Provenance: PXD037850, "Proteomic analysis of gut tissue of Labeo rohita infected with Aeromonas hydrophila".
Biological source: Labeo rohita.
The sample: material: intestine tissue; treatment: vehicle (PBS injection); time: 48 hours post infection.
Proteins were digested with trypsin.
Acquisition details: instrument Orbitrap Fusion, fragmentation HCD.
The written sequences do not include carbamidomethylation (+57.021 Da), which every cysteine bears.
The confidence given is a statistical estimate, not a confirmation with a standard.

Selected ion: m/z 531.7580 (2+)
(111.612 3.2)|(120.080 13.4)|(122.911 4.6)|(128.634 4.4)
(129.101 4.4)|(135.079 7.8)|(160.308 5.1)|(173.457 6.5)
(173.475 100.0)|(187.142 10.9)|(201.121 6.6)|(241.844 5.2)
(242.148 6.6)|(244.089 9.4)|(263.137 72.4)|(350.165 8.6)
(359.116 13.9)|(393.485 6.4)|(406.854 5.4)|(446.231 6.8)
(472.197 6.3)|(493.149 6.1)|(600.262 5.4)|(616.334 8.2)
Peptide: NEDIQLSPF
Chance of being right: 0.99
Modifications: none
Calculated monoisotopic mass: 1061.5029 Da
Precursor mass error: -1.4 ppm
Intensity explained: 39%
Bonds covered: 6 of 8
Observed mass: 1061.501 Da
Cleavage: one end was not made by the enzyme
Order taken from the database: N1-E2, P8-F9
Peak labels: 263.14 is y2, 350.17 is y3, 244.09 is b2, 359.12 is b3, 472.20 is b4, 600.26 is b5, 120.08 is Imm-F